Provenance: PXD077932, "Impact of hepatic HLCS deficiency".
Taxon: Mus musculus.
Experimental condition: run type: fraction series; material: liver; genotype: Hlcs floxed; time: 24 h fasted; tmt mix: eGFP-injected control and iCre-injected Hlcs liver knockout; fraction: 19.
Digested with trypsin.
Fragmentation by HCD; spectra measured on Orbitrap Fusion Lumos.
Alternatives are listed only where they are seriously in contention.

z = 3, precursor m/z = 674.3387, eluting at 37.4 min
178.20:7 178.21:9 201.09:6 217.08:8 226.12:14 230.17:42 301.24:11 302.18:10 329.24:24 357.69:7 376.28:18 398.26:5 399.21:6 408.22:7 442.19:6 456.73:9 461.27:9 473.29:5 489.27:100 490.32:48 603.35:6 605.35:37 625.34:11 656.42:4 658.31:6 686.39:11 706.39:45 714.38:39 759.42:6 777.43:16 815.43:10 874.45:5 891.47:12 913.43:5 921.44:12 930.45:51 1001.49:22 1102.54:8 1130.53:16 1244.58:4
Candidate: [TMT6plex]-VC[Carbamidomethyl]PQTDAENATDNK[TMT6plex] (high)
Molecular formula: C77[13C]8H139N21[15N]2O31S
Calculated mass: 2019.9937 Da
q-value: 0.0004
Source protein: Kinesin-like protein KIF21A (Kif21a, Q9QXL2)
Residues: 239-252
Measured neutral mass: 2019.994 Da
Residues the ladder does not order: P3-Q4
Peak assignments: 201.09: int AE, 217.08: int TD, 226.12: int PQ, 230.17: tag ion, 301.24: a1, 329.24: b1, 376.28: y1, 442.19: int PQTD, 461.27: a2, 473.29: y2-NH3, 489.27: b2, 490.32: y2, 605.35: y3, 686.39: a4, 706.39: y4, 714.38: b4, 759.42: y5-H2O, 777.43: y5, 815.43: b5, 874.45: y6-NH3, 891.47: y6, 913.43: b6-NH3, 930.45: b6, 1001.49: b7, 1102.54: a8, 1130.53: b8, 1244.58: b9